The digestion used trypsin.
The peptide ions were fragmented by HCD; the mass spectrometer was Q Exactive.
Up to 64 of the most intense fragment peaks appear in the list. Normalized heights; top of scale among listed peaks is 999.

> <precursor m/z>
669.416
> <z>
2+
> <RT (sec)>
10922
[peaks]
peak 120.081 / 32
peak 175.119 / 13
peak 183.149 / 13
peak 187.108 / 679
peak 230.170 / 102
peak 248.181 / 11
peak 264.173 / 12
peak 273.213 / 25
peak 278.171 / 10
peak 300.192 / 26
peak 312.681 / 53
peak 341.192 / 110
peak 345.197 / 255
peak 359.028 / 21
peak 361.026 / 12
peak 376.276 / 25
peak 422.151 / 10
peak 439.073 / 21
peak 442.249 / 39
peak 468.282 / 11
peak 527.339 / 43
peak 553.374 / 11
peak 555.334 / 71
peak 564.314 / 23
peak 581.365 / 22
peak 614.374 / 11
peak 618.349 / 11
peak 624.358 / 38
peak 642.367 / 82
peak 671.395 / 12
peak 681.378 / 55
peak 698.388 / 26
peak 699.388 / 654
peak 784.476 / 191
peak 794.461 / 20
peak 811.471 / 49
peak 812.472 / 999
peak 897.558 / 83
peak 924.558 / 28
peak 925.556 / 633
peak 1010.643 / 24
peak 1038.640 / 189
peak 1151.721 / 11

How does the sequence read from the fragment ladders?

The precursor ion at m/z 669.416 carries charge 2+, so its neutral mass is 1336.817 Da.

In the b series, reading runs from the N-terminus and begins at a proton (1.007):
b1 345.197: +344.190 = D with the terminal +229.16
b2 442.249: +97.052 = P
b3 555.334: +113.085 = L/I
b4 642.367: +87.033 = S
b5 699.388: +57.021 = G
b6 812.472: +113.084 = L/I
b7 925.556: +113.084 = L/I
b8 1038.640: +113.084 = L/I
b9 1151.721: +113.081 = L/I
From the final b ion to the full peptide (MH+, water subtracted): 168.09 = a gap (could be A + P, in either order)

Partial sequence: [+229.1629]-DPLSGLLLL[168.09 Da]. Read L as L or I.

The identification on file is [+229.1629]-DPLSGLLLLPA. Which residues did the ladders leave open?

PA accounts for the 168.09 gap (calc. 168.090).
Peptide mass: 1336.817 Da (calculated).

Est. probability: 0.99
Assigned peaks: 812.472 = b6, 187.108 = y2, 699.388 = b5, 925.556 = b7, 345.197 = b1, 784.476 = a6, 1038.640 = b8, 230.170 = intact tag, 897.558 = a7, 642.367 = b4, 555.334 = b3, 681.378 = b5-H2O, 527.339 = a3, 442.249 = b2, 624.358 = b4-H2O, 300.192 = y3, 1010.643 = a8, 581.365 = internal PLSGLL, 794.461 = b6-H2O, 671.395 = a5, 468.282 = internal PLSGL, 1151.721 = b9, 614.374 = a4